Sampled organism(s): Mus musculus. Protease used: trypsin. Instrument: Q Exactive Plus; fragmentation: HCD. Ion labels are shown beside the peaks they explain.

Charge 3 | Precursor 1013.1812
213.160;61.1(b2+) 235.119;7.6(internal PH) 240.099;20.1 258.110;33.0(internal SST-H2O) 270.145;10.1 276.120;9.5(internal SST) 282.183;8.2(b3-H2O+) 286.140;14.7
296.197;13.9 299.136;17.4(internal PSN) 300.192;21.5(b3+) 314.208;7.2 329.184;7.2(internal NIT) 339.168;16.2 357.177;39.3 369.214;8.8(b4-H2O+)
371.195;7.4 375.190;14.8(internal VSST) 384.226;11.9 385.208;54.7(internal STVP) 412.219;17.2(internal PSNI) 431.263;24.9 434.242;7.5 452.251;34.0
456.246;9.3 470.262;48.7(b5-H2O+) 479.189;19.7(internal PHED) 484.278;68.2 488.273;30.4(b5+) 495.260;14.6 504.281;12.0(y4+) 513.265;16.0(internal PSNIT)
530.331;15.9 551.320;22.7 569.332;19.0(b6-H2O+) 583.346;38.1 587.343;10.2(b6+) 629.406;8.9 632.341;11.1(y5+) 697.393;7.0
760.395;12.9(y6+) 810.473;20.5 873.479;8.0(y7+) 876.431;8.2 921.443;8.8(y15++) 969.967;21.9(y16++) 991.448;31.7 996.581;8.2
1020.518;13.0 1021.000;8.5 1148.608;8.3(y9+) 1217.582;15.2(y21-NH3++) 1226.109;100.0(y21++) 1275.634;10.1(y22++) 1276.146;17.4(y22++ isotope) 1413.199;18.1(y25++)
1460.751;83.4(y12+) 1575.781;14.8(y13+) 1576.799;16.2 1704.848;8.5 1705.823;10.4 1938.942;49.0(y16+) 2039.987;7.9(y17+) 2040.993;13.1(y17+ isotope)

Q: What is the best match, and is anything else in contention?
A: LVSSTVPSNITPHEDPSQQFLQQSLER
Est. probability: 0.99

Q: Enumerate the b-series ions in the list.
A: b2, b3, b5 and b6.

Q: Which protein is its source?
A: Integrator complex subunit 4 (Ints4, Q8CIM8), residues 595 to 621.